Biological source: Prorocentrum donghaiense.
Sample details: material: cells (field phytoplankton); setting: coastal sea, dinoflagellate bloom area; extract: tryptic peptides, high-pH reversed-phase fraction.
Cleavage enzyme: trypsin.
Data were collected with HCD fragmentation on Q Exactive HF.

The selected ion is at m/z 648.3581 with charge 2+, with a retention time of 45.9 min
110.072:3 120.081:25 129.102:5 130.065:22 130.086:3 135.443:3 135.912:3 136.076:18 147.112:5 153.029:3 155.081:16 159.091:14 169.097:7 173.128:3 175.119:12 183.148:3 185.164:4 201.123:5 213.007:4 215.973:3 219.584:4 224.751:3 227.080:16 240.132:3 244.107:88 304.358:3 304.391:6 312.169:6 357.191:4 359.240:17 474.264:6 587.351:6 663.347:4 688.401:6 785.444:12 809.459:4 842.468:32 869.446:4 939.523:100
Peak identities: 175.119 y1+; 359.240 y3+; 474.264 y4+; 587.351 y5+; 688.401 y6+; 785.444 y7+; 842.468 y8+; 939.523 y9+; 244.107 b2+; 357.191 b3+; 155.081 PG internal; 159.091 immonium W
Best hit: WGIPGPTLDALR 99%
Elemental formula: C60H94N16O16
Calculated monoisotopic mass: 1294.7034 Da
Backbone bonds with an ion: 9 of 11
Precursor neutral mass: 1294.702 Da
Order not fixed by the main ion series: W1-G2, A10-L11